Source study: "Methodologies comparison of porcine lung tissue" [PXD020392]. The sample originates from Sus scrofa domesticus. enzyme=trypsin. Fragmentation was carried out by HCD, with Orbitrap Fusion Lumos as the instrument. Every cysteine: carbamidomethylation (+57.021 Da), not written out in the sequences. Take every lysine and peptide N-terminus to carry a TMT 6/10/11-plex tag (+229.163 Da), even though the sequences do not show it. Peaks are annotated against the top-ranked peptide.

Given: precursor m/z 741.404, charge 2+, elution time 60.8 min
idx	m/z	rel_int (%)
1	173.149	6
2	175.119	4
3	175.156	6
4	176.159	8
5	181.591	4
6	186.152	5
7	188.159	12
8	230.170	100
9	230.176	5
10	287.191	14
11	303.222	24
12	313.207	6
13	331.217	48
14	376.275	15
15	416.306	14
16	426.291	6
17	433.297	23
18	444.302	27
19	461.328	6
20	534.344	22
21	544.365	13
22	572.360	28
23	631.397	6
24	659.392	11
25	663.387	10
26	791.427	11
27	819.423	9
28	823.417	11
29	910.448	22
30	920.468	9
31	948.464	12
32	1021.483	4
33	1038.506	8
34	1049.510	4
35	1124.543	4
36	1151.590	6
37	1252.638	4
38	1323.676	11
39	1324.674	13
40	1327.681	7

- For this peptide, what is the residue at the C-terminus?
  K, that is, lysine.

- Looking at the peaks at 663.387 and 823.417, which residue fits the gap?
  Spacing 160.030 -> cysteine (C) with carbamidomethylation, residue mass 160.031.

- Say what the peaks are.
  whole tag 230.170
a1 303.222
b1 331.217
y1 376.275
a2 416.306
b2-H2O 426.291
y2 433.297
b2 444.302
y3 534.344
a3 544.365
b3 572.360
a4 631.397
b4 659.392
y4 663.387
a5 791.427
b5 819.423
y5 823.417
y6 910.448
a6 920.468
b6 948.464
y7-NH3 1021.483
y7 1038.506
b7 1049.510
y8 1151.590

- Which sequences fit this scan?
    TLQSCETGK (99%)

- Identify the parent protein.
  Mono-ADP ribosylhydrolase 1 (MACROD1, A0A8D1EX93), residues 198 to 206; the same sequence is also encoded elsewhere (other genes: 3).

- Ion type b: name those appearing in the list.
  b1, b2, b3, b4, b5, b6 and b7.